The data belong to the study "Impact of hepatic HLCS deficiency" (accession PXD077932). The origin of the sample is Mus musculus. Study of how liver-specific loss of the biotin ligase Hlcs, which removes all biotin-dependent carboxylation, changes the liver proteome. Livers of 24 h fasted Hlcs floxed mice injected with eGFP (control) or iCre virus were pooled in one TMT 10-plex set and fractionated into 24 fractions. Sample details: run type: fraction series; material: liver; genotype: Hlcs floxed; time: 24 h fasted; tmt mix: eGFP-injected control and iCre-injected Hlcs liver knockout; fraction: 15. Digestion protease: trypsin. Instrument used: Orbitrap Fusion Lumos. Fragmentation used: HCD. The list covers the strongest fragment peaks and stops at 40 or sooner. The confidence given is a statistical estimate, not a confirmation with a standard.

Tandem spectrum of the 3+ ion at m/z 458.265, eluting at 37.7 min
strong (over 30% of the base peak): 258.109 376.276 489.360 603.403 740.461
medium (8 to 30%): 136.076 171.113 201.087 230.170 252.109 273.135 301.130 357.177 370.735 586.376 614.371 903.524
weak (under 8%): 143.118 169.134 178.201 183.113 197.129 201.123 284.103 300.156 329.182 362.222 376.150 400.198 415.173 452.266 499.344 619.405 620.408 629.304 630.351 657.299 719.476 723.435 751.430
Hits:
  IGAEVYHNLK(+229.16) - 99%
Monoisotopic mass: 1371.7713 Da; Bond coverage: 7 of 9; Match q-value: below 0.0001
Peak labels: {"y1 +K(+229.16)": 376.276, "y2 +L": 489.360, "y3 +N": 603.403, "y4 +H": 740.461, "y4^2": 370.735, "y5 +Y": 903.524, "y5^2": 452.266, "y9^2": 630.351, "b2 +IG": 171.113, "y3-NH3": 586.376, "y4-NH3": 723.435, "y4-NH3^2": 362.222, "a2": 143.118, "internal AE": 201.087, "internal HN": 252.109, "internal GAE": 258.109, "internal YH-CO": 273.135, "internal AEV": 300.156, "internal YH": 301.130, "internal GAEV": 357.177, "internal VYH": 400.198, "internal YHN": 415.173, "Imm-Y": 136.076, "whole tag": 230.170}